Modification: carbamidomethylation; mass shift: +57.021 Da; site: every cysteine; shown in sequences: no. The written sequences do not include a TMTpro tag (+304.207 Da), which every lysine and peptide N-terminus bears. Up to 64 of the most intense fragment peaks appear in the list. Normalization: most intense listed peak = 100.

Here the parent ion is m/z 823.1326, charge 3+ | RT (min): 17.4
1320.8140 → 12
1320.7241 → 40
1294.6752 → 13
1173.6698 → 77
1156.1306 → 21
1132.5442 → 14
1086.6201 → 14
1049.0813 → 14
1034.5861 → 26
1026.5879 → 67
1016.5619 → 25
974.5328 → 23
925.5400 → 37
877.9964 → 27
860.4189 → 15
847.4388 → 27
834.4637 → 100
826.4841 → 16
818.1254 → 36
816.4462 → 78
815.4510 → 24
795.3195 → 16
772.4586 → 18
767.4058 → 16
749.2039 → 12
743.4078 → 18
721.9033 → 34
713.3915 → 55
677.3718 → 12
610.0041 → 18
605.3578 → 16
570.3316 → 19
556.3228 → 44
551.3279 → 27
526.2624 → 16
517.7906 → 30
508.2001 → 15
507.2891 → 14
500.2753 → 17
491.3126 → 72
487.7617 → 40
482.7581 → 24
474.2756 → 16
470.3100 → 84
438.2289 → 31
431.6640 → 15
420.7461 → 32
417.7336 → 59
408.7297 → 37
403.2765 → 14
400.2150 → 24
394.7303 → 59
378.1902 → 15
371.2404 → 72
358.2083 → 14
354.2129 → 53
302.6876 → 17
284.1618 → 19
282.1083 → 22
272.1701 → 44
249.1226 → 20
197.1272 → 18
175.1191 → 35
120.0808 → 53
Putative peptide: VSNQTLSLFFTVLQDVPVR (confidence 0.99)
Modified residues: only the fixed ones | Monoisotopic mass: 2466.3807 Da | Mass error: -1.9 ppm | Intensity explained: 48% | Cleavages seen: 13 of 18 | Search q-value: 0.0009 | Protein: Alpha-2-macroglobulin (A2M, P01023) | Position in protein: 1422-1440 | Observed mass: 2466.376 Da | Order not fixed by the main ion series: V1-S2, Q4-T5, L6-S7, Q14-D15, P17-V18
Fragment matches: F immonium = 120.0808, y1 = 175.1191, int(VP) = 197.1272, int(FT) = 249.1226, y5-H2O++ = 284.1618, y3-NH3 = 354.2129, y3 = 371.2404, y4 = 470.3100, b2 = 491.3126, b3 = 605.3578, y6 = 713.3915, b5-H2O = 816.4462, y7 = 826.4841, b5 = 834.4637, y8 = 925.5400, b7-H2O = 1016.5619, y9 = 1026.5879, b7 = 1034.5861, y10 = 1173.6698, y11 = 1320.7241

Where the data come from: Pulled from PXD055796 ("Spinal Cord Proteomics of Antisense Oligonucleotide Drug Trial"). The sample comes from Homo sapiens. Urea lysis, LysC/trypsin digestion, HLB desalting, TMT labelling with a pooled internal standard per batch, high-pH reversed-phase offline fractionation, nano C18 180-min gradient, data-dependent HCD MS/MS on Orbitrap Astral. Recorded for this sample: run type: fraction series; material: spinal cord tissue; extract: high-pH reversed-phase peptide fraction; fraction: 43. The protein sample was treated with trypsin for digestion. The fragmentation method was HCD, and the measurements were made on Orbitrap Astral.